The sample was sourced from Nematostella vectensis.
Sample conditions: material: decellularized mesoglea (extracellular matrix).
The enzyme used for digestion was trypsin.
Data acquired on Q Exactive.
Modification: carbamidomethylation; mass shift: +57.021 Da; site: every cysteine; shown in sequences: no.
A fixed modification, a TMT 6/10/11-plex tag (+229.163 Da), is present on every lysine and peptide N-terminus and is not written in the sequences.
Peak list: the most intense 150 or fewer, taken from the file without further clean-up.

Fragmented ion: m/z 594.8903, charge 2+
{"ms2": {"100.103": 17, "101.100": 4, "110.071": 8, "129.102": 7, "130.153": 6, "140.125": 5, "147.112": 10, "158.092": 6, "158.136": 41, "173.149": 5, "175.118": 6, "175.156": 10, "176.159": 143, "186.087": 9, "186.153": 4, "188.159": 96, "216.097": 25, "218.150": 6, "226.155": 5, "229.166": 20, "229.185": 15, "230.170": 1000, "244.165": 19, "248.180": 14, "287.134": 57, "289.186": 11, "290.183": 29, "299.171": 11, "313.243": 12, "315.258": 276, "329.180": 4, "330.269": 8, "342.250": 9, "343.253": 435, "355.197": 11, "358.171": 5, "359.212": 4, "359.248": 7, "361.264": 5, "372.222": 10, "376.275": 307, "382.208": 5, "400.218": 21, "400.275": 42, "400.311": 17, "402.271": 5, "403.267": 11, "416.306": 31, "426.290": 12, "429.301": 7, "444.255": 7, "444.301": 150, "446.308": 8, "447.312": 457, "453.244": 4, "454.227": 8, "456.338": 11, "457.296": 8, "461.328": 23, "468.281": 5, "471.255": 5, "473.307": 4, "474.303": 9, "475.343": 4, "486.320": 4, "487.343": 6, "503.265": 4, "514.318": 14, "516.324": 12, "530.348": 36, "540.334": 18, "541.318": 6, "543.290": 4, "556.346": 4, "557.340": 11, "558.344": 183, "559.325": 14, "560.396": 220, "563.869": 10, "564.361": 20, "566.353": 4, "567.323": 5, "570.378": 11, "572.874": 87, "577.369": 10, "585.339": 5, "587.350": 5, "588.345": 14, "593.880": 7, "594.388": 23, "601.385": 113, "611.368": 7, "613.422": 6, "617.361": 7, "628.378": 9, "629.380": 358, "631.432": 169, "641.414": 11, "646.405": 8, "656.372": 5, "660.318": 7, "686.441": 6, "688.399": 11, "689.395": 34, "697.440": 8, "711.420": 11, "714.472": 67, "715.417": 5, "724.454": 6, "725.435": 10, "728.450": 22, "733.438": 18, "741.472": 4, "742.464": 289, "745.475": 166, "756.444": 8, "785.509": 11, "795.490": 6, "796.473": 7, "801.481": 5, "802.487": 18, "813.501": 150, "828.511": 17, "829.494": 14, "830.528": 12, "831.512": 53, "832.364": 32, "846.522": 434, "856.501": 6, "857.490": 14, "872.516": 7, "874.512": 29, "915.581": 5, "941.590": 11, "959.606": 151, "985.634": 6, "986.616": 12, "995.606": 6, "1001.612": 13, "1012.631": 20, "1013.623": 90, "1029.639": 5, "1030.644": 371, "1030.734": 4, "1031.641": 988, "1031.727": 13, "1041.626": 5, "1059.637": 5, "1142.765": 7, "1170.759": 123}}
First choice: LTNAIAK (confident)
PTMs: only the fixed ones
Precursor mass error: +1.4 ppm
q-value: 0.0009
Fragment annotation: int NA-CO = 158.092, int NA = 186.087, int TN = 216.097, cleaved tag = 230.170, int TNA = 287.134, int NAI = 299.171, a1 = 315.258, b1 = 343.253, y1-NH3 = 359.248, y1 = 376.275, int TNAI = 400.218, a2 = 416.306, b2-H2O = 426.290, y2-H2O = 429.301, b2 = 444.301, y2 = 447.312, a3 = 530.348, b3-H2O = 540.334, b3-NH3 = 541.318, b3 = 558.344, y3 = 560.396, a4 = 601.385, b4-H2O = 611.368, y4-H2O = 613.422, b4 = 629.380, y4 = 631.432, a5 = 714.472, b5-H2O = 724.454, b5-NH3 = 725.435, y5-NH3 = 728.450, b5 = 742.464, y5 = 745.475, a6 = 785.509, b6-H2O = 795.490, b6-NH3 = 796.473, b6 = 813.501, y6-H2O = 828.511, y6-NH3 = 829.494, y6 = 846.522